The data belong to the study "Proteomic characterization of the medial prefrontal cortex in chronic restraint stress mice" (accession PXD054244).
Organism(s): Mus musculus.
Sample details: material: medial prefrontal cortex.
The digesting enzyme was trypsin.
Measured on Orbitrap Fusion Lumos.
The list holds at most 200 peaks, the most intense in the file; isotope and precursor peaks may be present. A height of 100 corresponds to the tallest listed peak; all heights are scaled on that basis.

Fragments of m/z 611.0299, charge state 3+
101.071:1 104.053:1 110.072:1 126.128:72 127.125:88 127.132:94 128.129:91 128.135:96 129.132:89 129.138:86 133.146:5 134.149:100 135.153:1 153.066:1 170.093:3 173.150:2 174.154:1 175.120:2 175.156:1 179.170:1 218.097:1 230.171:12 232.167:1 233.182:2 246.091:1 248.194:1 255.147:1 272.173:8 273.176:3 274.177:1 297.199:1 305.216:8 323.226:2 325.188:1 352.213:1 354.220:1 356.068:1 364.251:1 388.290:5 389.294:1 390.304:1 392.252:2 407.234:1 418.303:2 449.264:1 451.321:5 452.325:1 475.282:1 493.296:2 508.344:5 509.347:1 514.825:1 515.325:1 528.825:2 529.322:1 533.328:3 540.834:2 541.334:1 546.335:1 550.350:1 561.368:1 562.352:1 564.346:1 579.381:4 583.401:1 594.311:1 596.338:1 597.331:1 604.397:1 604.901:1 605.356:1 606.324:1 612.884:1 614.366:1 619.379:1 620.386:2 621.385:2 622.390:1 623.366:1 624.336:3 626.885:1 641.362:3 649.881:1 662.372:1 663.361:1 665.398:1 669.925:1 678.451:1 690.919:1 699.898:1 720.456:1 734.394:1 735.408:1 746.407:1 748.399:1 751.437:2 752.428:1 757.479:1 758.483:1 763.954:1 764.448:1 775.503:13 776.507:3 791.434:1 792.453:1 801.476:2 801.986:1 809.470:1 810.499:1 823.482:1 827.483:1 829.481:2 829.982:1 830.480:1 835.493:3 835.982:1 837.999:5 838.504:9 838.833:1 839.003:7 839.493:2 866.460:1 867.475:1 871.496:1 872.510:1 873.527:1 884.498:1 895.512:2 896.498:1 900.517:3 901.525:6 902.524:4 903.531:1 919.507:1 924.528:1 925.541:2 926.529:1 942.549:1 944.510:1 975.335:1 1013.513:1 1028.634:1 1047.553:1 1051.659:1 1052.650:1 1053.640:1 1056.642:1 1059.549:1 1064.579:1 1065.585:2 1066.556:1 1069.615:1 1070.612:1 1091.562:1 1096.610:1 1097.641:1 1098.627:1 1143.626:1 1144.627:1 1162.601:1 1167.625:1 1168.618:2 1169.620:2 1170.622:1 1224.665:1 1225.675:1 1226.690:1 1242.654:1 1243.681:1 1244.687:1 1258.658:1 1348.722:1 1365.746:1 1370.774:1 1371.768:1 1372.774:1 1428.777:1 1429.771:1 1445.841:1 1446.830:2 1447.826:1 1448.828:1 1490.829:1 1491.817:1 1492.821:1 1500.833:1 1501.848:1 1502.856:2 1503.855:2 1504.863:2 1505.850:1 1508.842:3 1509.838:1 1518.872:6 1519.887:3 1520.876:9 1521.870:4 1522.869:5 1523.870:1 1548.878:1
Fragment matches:
- y1, 451.321
- y2, 508.344
- y3, 623.366
- y4, 751.437
- y5, 866.460
- y6^2, 649.881
- b1, 418.303
- b2, 533.328
- b4^2, 540.834
- b6^2, 662.372
- y4-NH3, 734.394
- y6-NH3^2, 641.362
- b5-NH3^2, 596.338
- a1, 390.304
- parent-NH3^3, 605.356
- Imm-Q, 101.071
- tag ion, 305.216
- tag reporter, 126.128
- tag reporter, 127.125
- tag reporter, 127.132
- tag reporter, 128.129
- tag reporter, 128.135
- tag reporter, 129.132
- tag reporter, 129.138
- tag reporter, 133.146
- tag reporter, 134.149
- tag reporter, 135.153
- y1 13C, 452.325
- y2 13C, 509.347
- b4^2 13C, 541.334
Assignment: (tmtpro)-IDK(tmtpro)DQDGK(tmtpro)
Posterior probability: 90%
Alternative assignments: n/a
PTMs: a TMTpro tag on the N-terminus, a TMTpro tag on K3 and a TMTpro tag on K8 | Mass error: +0.5 ppm | Cleavages seen: 7 of 7 | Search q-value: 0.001 | Measured neutral mass: 1830.068 Da | Order taken from the database: none
Another precursor seems to contribute: (tmtpro)-STMK(tmtpro)PVQK(tmtpro)/3 at m/z 611.05, with b2 493.296, y2 579.381, b3 624.336, y3 678.451, y4 775.503, b4 1056.642